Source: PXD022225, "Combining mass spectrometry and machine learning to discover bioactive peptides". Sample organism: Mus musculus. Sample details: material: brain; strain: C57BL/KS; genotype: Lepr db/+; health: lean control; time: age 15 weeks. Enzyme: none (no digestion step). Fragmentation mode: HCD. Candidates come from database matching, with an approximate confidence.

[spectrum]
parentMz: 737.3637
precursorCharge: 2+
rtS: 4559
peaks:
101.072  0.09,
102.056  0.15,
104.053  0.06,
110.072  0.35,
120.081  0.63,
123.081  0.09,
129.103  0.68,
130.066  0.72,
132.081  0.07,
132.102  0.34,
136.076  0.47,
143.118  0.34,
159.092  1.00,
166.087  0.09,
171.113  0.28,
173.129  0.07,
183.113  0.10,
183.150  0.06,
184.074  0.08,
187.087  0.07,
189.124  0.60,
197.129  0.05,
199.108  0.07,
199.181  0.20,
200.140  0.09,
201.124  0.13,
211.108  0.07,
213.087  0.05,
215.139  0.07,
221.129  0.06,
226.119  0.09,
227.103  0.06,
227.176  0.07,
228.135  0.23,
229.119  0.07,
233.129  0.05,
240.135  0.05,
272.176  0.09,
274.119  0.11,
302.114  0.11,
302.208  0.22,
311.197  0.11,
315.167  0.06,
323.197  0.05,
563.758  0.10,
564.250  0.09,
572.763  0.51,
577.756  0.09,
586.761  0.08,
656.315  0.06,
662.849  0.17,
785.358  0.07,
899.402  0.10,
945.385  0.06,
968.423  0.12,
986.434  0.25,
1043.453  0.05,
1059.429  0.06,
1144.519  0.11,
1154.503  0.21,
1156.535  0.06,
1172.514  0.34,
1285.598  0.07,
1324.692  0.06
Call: INSFGHENSWIGL
Conf.: 0.99
Modifications: none | Theoretical neutral mass: 1472.7048 Da | From protein: Neurocan core protein (Ncan, P55066)
Fragment ions: 159.092 -> imm W, 120.081 -> imm F, 189.124 -> y2, 110.072 -> imm H, 1172.514 -> b10, 132.102 -> y1, 171.113 -> y2-H2O, 986.434 -> b9, 228.135 -> b2, 302.208 -> y3, 1154.503 -> b10-H2O, 102.056 -> imm E, 968.423 -> b9-H2O, 274.119 -> internal SW, 1144.519 -> a10, 899.402 -> b8, 200.140 -> a2, 577.756 -> b10-H2O 2+, 586.761 -> b10 2+, 785.358 -> b7, 1285.598 -> b11, 211.108 -> b2-NH3, 315.167 -> b3, 656.315 -> b6